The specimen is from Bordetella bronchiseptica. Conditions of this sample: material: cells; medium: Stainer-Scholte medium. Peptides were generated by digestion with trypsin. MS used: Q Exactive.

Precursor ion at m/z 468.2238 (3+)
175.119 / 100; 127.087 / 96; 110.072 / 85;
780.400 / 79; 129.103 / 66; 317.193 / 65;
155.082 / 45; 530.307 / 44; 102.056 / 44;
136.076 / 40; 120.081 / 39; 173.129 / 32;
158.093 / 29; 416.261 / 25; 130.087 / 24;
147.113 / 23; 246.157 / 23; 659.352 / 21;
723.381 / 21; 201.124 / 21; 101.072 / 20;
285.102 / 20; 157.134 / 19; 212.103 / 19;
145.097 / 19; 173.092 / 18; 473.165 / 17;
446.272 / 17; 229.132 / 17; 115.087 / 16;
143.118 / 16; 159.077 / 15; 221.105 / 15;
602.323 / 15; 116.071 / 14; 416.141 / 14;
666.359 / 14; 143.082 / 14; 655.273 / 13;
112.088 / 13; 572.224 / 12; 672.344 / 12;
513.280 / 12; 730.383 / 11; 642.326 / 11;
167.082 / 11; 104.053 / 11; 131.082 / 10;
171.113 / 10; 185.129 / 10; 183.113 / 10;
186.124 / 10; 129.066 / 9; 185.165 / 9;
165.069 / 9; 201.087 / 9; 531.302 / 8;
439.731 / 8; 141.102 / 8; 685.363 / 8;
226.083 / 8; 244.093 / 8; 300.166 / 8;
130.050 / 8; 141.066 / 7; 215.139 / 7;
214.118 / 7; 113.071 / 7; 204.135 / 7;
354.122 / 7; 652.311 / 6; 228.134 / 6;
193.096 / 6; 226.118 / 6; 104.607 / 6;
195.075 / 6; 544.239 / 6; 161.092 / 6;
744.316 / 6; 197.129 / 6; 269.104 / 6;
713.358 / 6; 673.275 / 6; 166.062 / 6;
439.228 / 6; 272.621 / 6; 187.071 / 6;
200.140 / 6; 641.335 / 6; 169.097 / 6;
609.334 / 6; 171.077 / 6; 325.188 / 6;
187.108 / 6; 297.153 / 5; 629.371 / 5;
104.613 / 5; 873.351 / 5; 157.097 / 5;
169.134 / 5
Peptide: M(ox)HMGVTAENVAAR
Chance of being right: 80%
Lower-ranked matches: MHM(ox)GVTAENVAAR, probability 15%
These differ only in where the modification sits.
Protein's organism: Bordetella bronchiseptica
Matched peaks, taking the likeliest candidate:
ion	m/z
y1	175.119
imm H	110.072
y3	317.193
y5	530.307
imm E	102.056
y1-NH3	158.093
y4	416.261
y2	246.157
y6	659.352
b2	285.102
b4	473.165
y2-NH3	229.132
b2-CH4SO	221.105
b3	416.141
b6-H2O	655.273
imm R-NH3	112.088
b5	572.224
y5-NH3	513.280
y7	730.383
y6-NH3	642.326
imm M	104.053
y3-NH3	300.166
a5	544.239
b7	744.316
y7-NH3	713.358
b6	673.275
y6-H2O	641.335
b8	873.351